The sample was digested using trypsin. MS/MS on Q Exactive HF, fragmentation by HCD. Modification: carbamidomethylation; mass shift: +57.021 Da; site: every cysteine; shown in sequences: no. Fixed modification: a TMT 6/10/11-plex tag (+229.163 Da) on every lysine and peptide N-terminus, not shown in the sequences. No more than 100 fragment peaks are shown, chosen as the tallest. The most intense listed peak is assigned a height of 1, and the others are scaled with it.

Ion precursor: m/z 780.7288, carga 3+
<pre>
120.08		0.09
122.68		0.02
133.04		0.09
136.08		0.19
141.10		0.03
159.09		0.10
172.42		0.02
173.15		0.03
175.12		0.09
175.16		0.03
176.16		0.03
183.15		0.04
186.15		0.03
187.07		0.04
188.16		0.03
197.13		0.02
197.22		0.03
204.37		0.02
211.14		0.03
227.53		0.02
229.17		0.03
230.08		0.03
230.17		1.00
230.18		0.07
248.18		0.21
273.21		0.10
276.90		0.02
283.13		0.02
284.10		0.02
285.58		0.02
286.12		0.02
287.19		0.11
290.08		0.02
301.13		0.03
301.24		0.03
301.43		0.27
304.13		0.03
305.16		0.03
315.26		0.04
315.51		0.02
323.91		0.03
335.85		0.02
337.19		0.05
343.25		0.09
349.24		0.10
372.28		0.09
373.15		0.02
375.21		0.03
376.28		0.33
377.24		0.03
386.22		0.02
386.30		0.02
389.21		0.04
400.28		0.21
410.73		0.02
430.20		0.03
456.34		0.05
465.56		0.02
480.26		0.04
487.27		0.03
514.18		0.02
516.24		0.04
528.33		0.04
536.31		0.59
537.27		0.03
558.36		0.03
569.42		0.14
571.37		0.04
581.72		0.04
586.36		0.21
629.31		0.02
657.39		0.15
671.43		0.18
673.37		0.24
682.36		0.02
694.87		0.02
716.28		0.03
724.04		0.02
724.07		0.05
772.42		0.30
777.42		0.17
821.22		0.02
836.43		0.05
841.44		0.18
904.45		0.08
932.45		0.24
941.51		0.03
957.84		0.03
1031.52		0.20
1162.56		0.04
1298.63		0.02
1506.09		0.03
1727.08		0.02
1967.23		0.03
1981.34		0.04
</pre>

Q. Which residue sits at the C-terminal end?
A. Residue: lysine (K).

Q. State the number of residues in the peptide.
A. Length: 16 residues.

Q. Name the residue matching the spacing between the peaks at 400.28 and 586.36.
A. The distance between the peaks is 186.08, which fits the residue mass of tryptophan (W), 186.08.

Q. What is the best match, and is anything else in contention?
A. GLWADCVMATGLYHCK
Confidence: high

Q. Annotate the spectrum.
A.
376.28  y1
536.31  y2
673.37  y3
337.19  y3++
836.43  y4
287.19  b1
400.28  b2
586.36  b3
657.39  b4
772.42  b5
932.45  b6
1031.52  b7
1162.56  b8
372.28  a2
558.36  a3
904.45  a6
187.07  internal-AD
286.12  internal-MAT-H2O
301.13  internal-YH
304.13  internal-MAT
133.04  imm C(cam)
136.08  imm Y
159.09  imm W
230.17  cleaved tag

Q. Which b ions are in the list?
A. b1, b2, b3, b4, b5, b6, b7 and b8.